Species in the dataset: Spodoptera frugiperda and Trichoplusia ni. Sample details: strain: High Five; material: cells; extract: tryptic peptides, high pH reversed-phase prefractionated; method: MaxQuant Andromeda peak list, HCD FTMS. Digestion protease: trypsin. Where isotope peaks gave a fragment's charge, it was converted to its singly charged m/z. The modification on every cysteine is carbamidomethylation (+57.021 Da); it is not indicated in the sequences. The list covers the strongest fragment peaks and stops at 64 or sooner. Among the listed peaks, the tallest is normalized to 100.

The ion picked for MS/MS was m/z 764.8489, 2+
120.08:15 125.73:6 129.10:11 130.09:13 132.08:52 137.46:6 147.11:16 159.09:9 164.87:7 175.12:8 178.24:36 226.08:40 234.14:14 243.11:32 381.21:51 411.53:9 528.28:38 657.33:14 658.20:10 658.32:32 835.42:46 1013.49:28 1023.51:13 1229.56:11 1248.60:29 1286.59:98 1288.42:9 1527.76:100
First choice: NQGSENELEFFSK (near certain)
Mass error: -0.6 ppm
Cleavages seen: 7 of 12
Order taken from the database: N1-Q2, S4-E5, N6-E9
Ions assigned:
  147.11 y1
  234.14 y2
  381.21 y3
  528.28 y4
  1013.49 y8
  1229.56 y10
  1286.59 y11
  243.11 b2
  129.10 y1-18
  130.09 y1-17
  226.08 b2-17
  120.08 Imm-F